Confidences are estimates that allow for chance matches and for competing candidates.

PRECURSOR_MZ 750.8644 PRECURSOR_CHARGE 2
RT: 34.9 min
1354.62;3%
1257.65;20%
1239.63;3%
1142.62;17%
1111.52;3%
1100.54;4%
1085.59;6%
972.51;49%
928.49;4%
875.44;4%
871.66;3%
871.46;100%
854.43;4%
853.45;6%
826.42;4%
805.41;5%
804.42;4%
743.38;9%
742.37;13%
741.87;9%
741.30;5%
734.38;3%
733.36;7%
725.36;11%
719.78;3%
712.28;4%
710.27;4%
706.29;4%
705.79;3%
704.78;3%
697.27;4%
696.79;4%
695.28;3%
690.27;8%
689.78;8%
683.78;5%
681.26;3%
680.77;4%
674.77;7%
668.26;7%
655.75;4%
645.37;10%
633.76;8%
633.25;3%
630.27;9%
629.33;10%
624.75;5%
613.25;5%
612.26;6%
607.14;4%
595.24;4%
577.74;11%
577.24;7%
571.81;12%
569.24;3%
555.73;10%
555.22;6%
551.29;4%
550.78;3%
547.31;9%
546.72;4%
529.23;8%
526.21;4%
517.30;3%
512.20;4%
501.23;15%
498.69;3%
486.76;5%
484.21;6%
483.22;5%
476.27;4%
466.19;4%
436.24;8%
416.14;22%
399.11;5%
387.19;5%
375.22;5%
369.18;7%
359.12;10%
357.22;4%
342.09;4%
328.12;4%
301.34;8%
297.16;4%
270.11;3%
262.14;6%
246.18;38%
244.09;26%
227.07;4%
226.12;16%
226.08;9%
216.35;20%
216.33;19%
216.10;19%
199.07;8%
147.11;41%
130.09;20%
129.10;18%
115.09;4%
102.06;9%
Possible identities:
* NEDGLTPEQRVDK 99%
Matched intensity: 58%; Precursor neutral mass: 1499.714 Da; Specificity: one end was not made by the enzyme
Ion assignments:
mz,ion
102.06,imm. E
129.10,y1-H2O
130.09,y1-NH3
147.11,y1
216.10,a2
226.08,b2-H2O
227.07,b2-NH3
244.09,b2
262.14,y2
342.09,b3-NH3
359.12,b3
387.19,internal-DGLT
399.11,b4-NH3
416.14,b4
436.24,y7 2+
486.76,y8 2+
501.23,a5
512.20,b5-NH3
517.30,y4
529.23,b5
571.81,y10 2+
612.26,b6-H2O
613.25,b6-NH3
629.33,y11 2+
630.27,b6
645.37,y5
725.36,internal-PEQRVD
741.87,precursor-H2O 2+
742.37,precursor-H2O 2+ isotope
853.45,y7-H2O
854.43,y7-NH3
871.46,y7
972.51,y8
1085.59,y9
1142.62,y10
1239.63,y11-H2O
1257.65,y11
1354.62,b12

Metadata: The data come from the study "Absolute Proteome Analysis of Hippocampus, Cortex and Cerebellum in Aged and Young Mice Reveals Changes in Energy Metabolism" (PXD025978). The sample under study is from Mus musculus. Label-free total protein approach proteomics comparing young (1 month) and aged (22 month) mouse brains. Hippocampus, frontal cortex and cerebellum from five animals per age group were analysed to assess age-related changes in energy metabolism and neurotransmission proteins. Recorded for this sample: strain: C57BL/10J; extract: SDS lysate, MED FASP LysC and trypsin digest. Protein cleavage by trypsin. Acquired on Q Exactive HF with HCD.